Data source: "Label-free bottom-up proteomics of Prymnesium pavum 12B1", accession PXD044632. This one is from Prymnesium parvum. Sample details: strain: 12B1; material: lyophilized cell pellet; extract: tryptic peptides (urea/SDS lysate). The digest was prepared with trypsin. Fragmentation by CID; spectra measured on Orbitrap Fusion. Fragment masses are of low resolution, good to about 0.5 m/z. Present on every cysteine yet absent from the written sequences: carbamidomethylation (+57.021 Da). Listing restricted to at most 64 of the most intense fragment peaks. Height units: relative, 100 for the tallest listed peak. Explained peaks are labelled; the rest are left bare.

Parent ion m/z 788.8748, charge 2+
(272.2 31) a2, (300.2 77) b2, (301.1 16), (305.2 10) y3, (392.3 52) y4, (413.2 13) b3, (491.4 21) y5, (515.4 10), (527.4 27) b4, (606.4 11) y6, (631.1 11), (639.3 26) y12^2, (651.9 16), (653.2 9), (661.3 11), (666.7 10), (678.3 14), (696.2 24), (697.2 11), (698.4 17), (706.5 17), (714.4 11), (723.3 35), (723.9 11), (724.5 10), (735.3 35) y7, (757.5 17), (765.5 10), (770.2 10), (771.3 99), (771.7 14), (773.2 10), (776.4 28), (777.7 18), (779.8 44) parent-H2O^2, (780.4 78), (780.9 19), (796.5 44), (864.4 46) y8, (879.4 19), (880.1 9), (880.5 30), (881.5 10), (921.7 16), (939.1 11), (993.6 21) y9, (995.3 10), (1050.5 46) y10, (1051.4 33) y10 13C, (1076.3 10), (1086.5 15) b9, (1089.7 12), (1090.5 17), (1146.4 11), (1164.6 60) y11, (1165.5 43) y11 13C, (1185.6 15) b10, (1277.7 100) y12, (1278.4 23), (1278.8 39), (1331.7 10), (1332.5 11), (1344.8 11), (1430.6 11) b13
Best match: LWLNGEEEDVSASK
Probability correct: 99%
Modifications: none
Chemical formula: C68H105N17O26
Precursor mass error: -4.2 ppm
Bonds covered: 11 of 13
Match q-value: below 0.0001
Protein: diphosphomevalonate decarboxylase (AB1Y20_012503, A0AB34IIL6)
Organism: Prymnesium parvum
Neutral mass: 1575.735 Da
Residues the ladder does not order: L1-W2, A12-S13